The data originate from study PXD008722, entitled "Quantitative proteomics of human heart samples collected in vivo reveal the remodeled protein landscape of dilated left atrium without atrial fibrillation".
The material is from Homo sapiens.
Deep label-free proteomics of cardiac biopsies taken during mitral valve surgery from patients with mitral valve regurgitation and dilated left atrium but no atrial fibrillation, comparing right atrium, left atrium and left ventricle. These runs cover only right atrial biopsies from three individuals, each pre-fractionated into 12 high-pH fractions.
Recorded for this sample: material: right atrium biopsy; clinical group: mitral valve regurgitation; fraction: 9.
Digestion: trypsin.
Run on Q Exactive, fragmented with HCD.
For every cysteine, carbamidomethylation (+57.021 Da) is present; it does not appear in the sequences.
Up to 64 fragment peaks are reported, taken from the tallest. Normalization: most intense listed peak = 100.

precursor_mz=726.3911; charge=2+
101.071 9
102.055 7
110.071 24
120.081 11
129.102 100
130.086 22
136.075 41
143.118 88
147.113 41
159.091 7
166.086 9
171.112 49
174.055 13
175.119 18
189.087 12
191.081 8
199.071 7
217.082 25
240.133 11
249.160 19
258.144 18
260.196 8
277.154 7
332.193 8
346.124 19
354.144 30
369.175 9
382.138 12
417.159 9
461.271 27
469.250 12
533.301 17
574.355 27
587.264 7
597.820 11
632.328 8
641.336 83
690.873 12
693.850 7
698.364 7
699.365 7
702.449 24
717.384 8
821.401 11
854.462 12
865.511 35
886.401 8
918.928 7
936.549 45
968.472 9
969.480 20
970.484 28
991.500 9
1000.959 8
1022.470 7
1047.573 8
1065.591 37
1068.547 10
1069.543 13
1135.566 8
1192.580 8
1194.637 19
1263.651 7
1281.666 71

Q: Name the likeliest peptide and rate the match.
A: AVSEEAYKISNLK
Chance of being right: 99%
Other contenders: none

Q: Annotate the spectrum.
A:
y1-18 129.102
a2 143.118
y11(2+) 641.336
y11 1281.666
b2 171.112
y8 936.549
imm(Y) 136.075
y1 147.113
y9 1065.591
y7 865.511
y5 574.355
y4 461.271
int SE 217.082
y6 702.449
y1-17 130.086
int SEE 346.124
y10 1194.637
b3 258.144
y9(2+) 533.301
int SE-28 189.087
y12(2+) 690.873
b3-18 240.133
y10(2+) 597.820
int SEEA 417.159
b9 991.500
b4-18 369.175
b11 1192.580
y11-18(2+) 632.328
y9-18 1047.573
precursor-18(2+) 717.384
y2 260.196
int SE-18 199.071
imm(E) 102.055
y11-18 1263.651
b6 587.264